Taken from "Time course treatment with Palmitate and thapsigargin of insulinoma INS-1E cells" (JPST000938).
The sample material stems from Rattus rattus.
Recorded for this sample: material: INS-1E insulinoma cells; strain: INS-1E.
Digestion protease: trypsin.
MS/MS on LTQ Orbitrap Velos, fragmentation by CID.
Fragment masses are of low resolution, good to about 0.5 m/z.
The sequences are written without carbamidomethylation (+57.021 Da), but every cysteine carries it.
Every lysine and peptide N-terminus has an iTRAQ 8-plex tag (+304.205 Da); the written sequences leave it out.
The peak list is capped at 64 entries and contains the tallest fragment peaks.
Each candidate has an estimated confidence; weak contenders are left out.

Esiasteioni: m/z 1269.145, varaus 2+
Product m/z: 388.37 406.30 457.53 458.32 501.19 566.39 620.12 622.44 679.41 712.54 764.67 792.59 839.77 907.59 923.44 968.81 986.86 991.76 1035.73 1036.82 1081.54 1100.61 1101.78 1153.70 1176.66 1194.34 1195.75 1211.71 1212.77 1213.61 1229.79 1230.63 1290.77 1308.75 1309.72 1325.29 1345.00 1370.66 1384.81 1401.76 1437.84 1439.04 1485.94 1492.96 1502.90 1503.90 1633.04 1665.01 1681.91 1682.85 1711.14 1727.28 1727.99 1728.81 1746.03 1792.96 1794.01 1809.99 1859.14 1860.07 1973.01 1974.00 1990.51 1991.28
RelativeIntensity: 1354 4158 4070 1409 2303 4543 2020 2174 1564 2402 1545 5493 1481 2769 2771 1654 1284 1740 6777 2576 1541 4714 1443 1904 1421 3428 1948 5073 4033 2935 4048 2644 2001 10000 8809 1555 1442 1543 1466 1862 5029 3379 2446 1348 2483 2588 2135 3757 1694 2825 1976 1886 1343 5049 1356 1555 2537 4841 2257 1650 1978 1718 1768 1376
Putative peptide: TCLLNETGDEPFQYKN (confidence 99%)
PTMs: only the fixed ones
Formula: C97[13C]14H173N27[15N]2O36S
Monoisotopic mass: 2536.2729 Da
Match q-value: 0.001
From protein: Glutamine synthetase (Glul, P09606)
Observed mass: 2536.275 Da
Explained peaks: {"406.30": "b1", "566.39": "b2", "679.41": "b3", "764.67": "a4", "792.59": "b4", "986.86": "y14++", "1035.73": "b6", "1036.82": "b6 M+1", "1100.61": "y6", "1101.78": "y6 M+1", "1176.66": "b8-NH3", "1211.71": "y7-H2O", "1212.77": "y7-H2O M+1", "1229.79": "y7", "1230.63": "y7 M+1", "1290.77": "b9-H2O", "1308.75": "b9", "1309.72": "b9 M+1", "1384.81": "y9-NH3", "1401.76": "y9", "1437.84": "b10", "1439.04": "b10 M+1", "1502.90": "y10", "1503.90": "y10 M+1", "1681.91": "b12", "1727.99": "y12-H2O", "1746.03": "y12", "1792.96": "b13-NH3", "1809.99": "b13", "1859.14": "y13", "1860.07": "y13 M+1", "1973.01": "b14", "1974.00": "b14 M+1"}